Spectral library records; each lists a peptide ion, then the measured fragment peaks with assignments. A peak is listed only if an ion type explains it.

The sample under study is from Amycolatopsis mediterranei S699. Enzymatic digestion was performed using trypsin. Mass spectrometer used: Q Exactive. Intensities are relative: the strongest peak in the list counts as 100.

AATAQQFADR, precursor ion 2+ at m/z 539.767
101.0709 79 immonium Q;
115.0863 37 a2;
143.0810 35 b2;
175.1189 34 y1;
226.1171 29 b3-18;
244.1288 35 b3;
361.1840 26 y3;
373.6821 26 y6-18^2;
508.2494 38 y4;
636.3085 84 y5;
764.3591 100 y6;
835.3953 59 y7;
936.4511 35 y8
Reliability: almost certain

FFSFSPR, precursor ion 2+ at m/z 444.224
70.0658 3 immonium P;
120.0807 100 immonium F;
255.1435 8 y2-17;
267.1482 31 a2;
295.1428 4 b2;
342.1740 3 y3-17;
359.2011 3 y3;
506.2711 7 y4;
593.3021 60 y5;
722.3572 3 y6-18;
740.3661 14 y6
Reliability: almost certain

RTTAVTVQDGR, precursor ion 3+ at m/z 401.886
84.0446 37 immonium Q-17;
88.0396 11 immonium D;
101.0713 24 immonium Q;
112.0872 10 immonium R-17;
158.0922 15 y1-17;
175.1187 50 y1;
232.1399 77 y2;
329.1815 6 TVQ internal;
347.1642 28 y3;
430.2394 95 b4;
457.2129 6 y4-18;
458.1985 27 y4-17;
475.2240 100 y4;
501.3143 38 a5;
529.3077 55 b5;
574.2919 38 y5;
612.3446 57 b6-18;
630.3567 44 b6;
675.3411 39 y6
Reliability: almost certain

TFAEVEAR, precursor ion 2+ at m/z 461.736
72.0813 13 immonium V;
74.0606 10 a1;
84.0447 5 immonium E-18;
112.0873 2 immonium R-17;
120.0808 21 immonium F;
158.0936 4 y1-17;
173.0917 2 AE-28 internal;
175.1187 11 y1;
191.1183 5 FA-28 internal;
201.0875 5 AE internal;
219.1116 3 FA internal;
221.1281 100 a2;
246.1559 18 y2;
249.1229 20 b2;
300.1545 2 AEV internal;
320.1603 3 b3;
375.1983 6 y3;
474.2664 17 y4;
603.3091 19 y5;
674.3461 66 y6;
821.4133 4 y7
Reliability: almost certain